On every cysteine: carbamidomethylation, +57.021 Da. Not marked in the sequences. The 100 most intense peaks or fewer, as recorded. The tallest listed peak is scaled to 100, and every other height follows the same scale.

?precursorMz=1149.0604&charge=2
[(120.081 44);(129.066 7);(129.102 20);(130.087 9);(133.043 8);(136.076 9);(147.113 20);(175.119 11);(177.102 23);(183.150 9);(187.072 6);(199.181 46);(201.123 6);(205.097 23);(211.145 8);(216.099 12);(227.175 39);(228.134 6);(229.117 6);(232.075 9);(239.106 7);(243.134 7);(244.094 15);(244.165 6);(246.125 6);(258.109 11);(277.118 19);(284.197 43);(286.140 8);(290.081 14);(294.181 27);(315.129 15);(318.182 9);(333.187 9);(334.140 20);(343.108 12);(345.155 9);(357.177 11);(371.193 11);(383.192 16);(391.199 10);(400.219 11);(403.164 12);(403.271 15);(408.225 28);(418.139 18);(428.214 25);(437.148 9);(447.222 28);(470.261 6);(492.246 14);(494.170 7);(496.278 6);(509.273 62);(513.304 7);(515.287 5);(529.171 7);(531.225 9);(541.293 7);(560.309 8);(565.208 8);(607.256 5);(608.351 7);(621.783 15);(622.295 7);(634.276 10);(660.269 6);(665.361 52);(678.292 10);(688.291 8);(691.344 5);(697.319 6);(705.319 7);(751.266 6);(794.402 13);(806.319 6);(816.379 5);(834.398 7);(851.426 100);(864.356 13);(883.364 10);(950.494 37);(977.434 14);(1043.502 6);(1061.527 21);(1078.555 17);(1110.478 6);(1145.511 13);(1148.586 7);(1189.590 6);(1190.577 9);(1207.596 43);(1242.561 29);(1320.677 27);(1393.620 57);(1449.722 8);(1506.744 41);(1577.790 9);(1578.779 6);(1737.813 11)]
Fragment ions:
y1: 147.113
y2: 294.181
y3: 408.225
y4: 509.273
y6: 665.361
y7: 794.402
y8: 851.426
y9: 950.494
y10: 1078.555
y11: 1207.596
y12: 1320.677
y13: 1449.722
y14: 1506.744
y15: 1577.790
y16: 1737.813
b2: 227.175
b3: 284.197
b5: 560.309
b9: 977.434
y1-H2O: 129.102
y1-NH3: 130.087
y3-NH3: 391.199
y4-NH3: 492.246
y8-NH3: 834.398
y10-NH3: 1061.527
y11-H2O: 1189.590
y11-NH3: 1190.577
a2: 199.181
AG internal: 129.066
GF-CO internal: 177.102
GE internal: 187.072
VT internal: 201.123
GF internal: 205.097
TN internal: 216.099
QV internal: 228.134
CA internal: 232.075
EI internal: 243.134
GEG internal: 244.094
EQ internal: 258.109
FE internal: 277.118
VGE internal: 286.140
EC internal: 290.081
LGF internal: 318.182
GFE internal: 334.140
EQV internal: 357.177
IEQ internal: 371.193
ECAG internal: 418.139
FEC internal: 437.148
LGFE internal: 447.222
IEQV internal: 470.261
GFEC internal: 494.170
immonium F: 120.081
immonium C(cam): 133.043
Top candidate: ILGFECAGEIEQVGEGVTNFK
Match confidence: 99%
Competing matches: none in contention
Modifications: only the fixed ones
Chemical formula: C101H157N25O34S
Calculated monoisotopic mass: 2296.1045 Da
Precursor error: +0.7 ppm
Bond coverage: 17 of 20
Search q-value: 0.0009
Measured neutral mass: 2296.106 Da

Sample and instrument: The study's record names Spodoptera frugiperda and Trichoplusia ni. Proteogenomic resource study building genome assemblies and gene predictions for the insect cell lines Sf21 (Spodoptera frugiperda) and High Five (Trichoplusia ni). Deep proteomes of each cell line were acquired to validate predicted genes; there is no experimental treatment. Sample conditions: strain: Sf21; material: cells; extract: tryptic peptides, high pH reversed-phase prefractionated; method: MaxQuant Andromeda peak list, HCD FTMS. The digest was prepared with trypsin. Note that fragments of known charge are reported as if singly charged.